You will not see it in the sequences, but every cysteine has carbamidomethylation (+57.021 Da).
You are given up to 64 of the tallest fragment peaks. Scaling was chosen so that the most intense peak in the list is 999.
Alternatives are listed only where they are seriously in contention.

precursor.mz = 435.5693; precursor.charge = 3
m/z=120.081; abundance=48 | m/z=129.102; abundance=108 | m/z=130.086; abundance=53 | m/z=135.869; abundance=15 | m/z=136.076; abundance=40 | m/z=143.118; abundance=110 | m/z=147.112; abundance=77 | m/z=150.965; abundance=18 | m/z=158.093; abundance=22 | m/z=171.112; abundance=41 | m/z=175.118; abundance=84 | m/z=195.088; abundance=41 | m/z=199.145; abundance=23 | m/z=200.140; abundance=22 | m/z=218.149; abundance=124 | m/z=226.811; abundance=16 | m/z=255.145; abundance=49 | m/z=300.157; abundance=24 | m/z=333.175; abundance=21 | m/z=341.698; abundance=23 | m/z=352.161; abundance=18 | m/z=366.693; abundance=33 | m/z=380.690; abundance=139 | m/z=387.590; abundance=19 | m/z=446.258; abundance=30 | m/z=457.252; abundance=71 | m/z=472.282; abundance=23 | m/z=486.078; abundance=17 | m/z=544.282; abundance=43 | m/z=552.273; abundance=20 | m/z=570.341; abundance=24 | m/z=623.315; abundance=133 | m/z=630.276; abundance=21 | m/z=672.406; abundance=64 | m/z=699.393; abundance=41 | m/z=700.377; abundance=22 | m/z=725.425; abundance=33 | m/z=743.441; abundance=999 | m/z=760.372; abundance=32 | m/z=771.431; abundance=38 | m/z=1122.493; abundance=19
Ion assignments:
  147.112 y1 +K
  218.149 y2 +A
  333.175 y3 +D
  446.258 y4 +I
  341.698 y6^2+ +HV
  195.088 b2 +HG
  623.315 b6
  760.372 b7 +H
  380.690 b7^2+
  544.282 b10^2+ +VID
  129.102 y1-H2O
  130.086 y1-NH3
  200.140 y2-H2O
  300.157 int. IDA
  352.161 int. VDH
Interpretation: HGLTVDHVIDAK
Confidence in the match: 0.99
Matched intensity: 32% | Bond coverage: 7 of 11 | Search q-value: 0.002 | Species: Olea europaea | Order not fixed by the main ion series: H1-G2, L3-D6

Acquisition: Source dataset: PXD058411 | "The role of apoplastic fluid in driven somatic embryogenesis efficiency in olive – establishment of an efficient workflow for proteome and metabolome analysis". Species of origin: Olea europaea subsp. europaea. The study develops a workflow to analyse proteins and metabolites secreted by olive embryogenic cultures into their liquid conditioned medium, to explore factors affecting somatic embryogenesis competence. Secreted proteins were concentrated by lyophilization, precipitated, and identified by LC-MS/MS, while metabolites were profiled by NMR against fresh control medium. Sample conditions: strain: cultivar Galega vulgar, embryogenic line; material: conditioned culture medium (secretome). Peptides were generated by digestion with trypsin. The spectra were recorded on Orbitrap Exploris 240.